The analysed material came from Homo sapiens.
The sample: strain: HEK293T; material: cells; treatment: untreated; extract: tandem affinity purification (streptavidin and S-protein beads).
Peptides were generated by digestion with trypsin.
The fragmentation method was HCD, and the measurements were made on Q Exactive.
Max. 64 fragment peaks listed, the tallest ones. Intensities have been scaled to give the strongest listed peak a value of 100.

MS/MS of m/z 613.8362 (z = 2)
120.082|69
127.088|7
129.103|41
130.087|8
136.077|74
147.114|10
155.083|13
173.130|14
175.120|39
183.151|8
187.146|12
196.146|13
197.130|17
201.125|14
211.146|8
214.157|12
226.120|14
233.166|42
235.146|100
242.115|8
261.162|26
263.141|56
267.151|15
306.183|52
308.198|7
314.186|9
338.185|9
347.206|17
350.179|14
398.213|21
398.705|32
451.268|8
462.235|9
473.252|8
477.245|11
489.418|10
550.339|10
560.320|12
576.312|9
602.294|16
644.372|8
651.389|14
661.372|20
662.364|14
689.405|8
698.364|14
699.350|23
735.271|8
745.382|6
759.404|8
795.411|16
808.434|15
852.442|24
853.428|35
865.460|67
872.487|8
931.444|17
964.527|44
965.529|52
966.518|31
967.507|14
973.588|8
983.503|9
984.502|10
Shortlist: {"VYVGFTVNTAR": "99%"}
Modifications: none; Error: +10.0 ppm; Explained intensity: 43%; Bonds covered: 7 of 10; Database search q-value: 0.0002; From protein: Structure-specific endonuclease subunit SLX1 (SLX1A, Q9BQ83); Protein's organism: Homo sapiens; Measured neutral mass: 1225.658 Da
What each peak is: 120.08 -> F immonium | 136.08 -> Y immonium | 175.12 -> y1 | 235.15 -> a2 | 263.14 -> b2 | 347.21 -> y3 | 462.24 -> internal FTVN | 560.32 -> y5 | 661.37 -> y6 | 808.43 -> y7 | 865.46 -> y8 | 964.53 -> y9 | 965.53 -> y9 isotope